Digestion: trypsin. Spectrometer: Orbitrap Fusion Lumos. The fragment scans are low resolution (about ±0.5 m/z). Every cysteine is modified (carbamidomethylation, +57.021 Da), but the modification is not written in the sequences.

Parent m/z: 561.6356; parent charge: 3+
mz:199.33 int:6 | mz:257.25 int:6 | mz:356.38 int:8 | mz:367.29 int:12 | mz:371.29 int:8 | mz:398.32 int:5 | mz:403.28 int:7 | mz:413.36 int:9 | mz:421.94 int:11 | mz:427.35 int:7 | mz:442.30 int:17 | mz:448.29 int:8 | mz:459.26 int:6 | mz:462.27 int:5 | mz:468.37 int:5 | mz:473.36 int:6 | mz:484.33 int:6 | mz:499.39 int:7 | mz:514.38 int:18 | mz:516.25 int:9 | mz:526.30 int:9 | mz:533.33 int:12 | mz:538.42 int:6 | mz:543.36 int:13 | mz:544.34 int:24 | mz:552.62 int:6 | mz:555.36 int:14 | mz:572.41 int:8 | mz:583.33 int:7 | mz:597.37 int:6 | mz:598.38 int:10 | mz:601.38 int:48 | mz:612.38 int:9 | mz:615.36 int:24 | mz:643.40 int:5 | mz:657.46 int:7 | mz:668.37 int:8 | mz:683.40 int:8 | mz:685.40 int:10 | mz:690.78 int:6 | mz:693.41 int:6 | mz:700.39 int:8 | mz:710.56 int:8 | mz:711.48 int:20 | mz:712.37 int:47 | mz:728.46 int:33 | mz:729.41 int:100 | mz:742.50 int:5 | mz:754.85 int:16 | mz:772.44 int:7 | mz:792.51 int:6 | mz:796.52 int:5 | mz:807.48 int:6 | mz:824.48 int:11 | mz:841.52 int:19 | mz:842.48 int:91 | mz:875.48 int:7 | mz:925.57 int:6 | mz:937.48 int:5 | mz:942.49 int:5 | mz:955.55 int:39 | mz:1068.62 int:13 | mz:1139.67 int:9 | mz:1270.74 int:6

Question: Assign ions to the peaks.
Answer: [(729.41, "y6"), (842.48, "y7"), (601.38, "y5"), (712.37, "y6-NH3"), (955.55, "y8"), (728.46, "b7"), (544.34, "b5"), (615.36, "b6"), (711.48, "y6-H2O or b7-NH3"), (841.52, "b8"), (514.38, "y4"), (1068.62, "y9"), (367.29, "y3"), (421.94, "y7²⁺"), (824.48, "y7-H2O or b8-NH3"), (598.38, "b6-NH3"), (526.30, "b5-H2O"), (1139.67, "y10"), (413.36, "b4"), (516.25, "a5"), (583.33, "y5-H2O"), (1270.74, "y11"), (257.25, "a3"), (597.37, "b6-H2O")]

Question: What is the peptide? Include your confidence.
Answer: GVQQMALLIQSFGYK (prob. 99%)

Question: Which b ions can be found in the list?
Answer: b4, b5, b6, b7 and b8.

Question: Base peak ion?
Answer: Peak m/z 729.41 -> y6: the last 6 residues (QSFGYK), charge 1+.